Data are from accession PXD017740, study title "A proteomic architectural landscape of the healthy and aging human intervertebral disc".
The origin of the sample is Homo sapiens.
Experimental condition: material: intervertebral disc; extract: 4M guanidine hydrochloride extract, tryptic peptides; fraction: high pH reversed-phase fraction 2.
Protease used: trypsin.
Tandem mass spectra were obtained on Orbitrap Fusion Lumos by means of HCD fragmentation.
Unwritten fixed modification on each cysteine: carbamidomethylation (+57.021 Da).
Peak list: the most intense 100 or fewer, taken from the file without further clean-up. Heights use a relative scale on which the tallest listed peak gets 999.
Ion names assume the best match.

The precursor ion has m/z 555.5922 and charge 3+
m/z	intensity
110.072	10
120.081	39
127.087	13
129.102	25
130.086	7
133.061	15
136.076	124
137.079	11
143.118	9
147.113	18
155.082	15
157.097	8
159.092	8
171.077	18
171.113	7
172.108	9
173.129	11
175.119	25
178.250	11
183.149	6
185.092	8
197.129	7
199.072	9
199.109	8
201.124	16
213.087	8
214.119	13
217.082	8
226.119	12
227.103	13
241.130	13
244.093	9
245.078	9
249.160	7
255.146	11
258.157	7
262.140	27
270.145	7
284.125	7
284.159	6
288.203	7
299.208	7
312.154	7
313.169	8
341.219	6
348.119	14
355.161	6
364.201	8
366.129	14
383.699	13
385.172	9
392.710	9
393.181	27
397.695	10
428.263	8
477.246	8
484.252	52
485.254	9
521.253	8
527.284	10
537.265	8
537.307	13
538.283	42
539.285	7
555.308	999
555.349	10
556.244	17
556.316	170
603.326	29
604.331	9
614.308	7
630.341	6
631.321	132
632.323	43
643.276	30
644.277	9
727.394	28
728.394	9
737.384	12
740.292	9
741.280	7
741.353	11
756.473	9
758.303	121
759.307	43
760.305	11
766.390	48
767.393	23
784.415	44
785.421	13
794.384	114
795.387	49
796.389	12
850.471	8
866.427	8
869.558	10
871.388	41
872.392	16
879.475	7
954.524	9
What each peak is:
mz,ion
147.11,y1
262.14,y2
393.18,y3
643.28,y5
758.30,y6
871.39,y7
258.16,b2
484.25,b4
631.32,b5
794.38,b6
397.70,b6++
129.10,y1-H2O
130.09,y1-NH3
740.29,y6-H2O
741.28,y6-NH3
241.13,b2-NH3
603.33,a5
766.39,a6
199.11,internal PE-CO
227.10,internal PE
348.12,internal N(deam)SY-H2O
366.13,internal N(deam)SY
120.08,immonium F
136.08,immonium Y
137.08,immonium Y M+1
485.25,b4 M+1
604.33,a5 M+1
632.32,b5 M+1
644.28,y5 M+1
759.31,y6 M+1
760.31,y6 M+2
767.39,a6 M+1
795.39,b6 M+1
796.39,b6 M+2
872.39,y7 M+1
Likeliest peptide: TRPEFYLN(deam)SYMN(deam)K - 99%
PTMs: deamidation on N8 and deamidation on N12
Calculated monoisotopic mass: 1663.7552 Da
Explained intensity: 38%
Bonds covered: 9 of 12
Residues whose order the peaks leave open: T1-R2, P3-E4, S9-Y10